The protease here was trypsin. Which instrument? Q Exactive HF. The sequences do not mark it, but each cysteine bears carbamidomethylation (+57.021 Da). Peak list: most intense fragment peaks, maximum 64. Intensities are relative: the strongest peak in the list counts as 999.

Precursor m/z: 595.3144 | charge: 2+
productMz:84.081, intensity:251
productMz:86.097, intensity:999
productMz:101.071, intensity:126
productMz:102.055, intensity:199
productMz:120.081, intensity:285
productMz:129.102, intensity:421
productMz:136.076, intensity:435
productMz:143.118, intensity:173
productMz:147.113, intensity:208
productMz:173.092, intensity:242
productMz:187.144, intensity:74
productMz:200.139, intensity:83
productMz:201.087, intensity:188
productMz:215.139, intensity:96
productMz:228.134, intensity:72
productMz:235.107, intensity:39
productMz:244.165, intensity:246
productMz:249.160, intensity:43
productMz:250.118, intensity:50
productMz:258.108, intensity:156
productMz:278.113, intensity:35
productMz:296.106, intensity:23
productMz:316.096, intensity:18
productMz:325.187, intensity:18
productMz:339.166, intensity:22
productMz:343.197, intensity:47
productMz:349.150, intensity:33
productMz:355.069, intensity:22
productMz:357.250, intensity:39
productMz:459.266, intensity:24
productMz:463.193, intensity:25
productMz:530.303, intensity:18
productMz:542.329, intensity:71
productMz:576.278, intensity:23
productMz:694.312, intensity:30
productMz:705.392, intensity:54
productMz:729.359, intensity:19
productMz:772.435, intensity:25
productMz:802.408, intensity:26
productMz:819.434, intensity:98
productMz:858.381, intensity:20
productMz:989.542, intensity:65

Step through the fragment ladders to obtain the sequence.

A neutral mass of 1188.614 Da follows from the precursor at m/z 595.3144 with charge 2+.

For the y series, read from the C-terminus and start from water plus a proton (19.018):
y1 147.113: +128.095 = K
y2 244.165: +97.052 = P
y3 357.250: +113.085 = L/I
y5 542.329: +185.079 = tentatively A + N, or G + Q, order unknown
y6 705.392: +163.063 = Y
y7 819.434: +114.042 = N
y9 989.542: +170.108 = tentatively A + V, or G + L/I, order unknown
MH+ exceeds the last y ion by 200.08, corresponding to tentatively A + E, order unknown

Take a proton (1.007) as the start and read the b series from the N-terminus:
b2 201.087: +200.080 = tentatively A + E, order unknown
b3 258.108: +57.021 = G

Between the cleavages of b 258.108 and y 819.434, by the precursor mass: 113.09 = L/I

These singly charged ions give only part of the sequence: [gap 200.080]GLNY[gap 185.079]LPK. L stands for leucine or isoleucine, which have the same mass.

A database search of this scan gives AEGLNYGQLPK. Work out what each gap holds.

200.080 = AE (calculated 200.080)
185.079 = GQ (calculated 185.080)
The whole peptide comes to 1188.614 Da, against 1188.614 measured.

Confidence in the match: confident, 99%
Annotated peaks:
immonium L/I	86.097
immonium Y	136.076
y1-H2O	129.102
immonium K-NH3	84.081
y2	244.165
a2	173.092
y1	147.113
immonium E	102.055
b2	201.087
b3	258.108
immonium Q	101.071
y7	819.434
internal-LN-CO	200.139
internal-LN	228.134
y5	542.329
y9	989.542
y6	705.392
internal-NY-CO	250.118
y3	357.250
internal-NY	278.113
internal-YGQ	349.150
y7-NH3	802.408
internal-NYGQ	463.193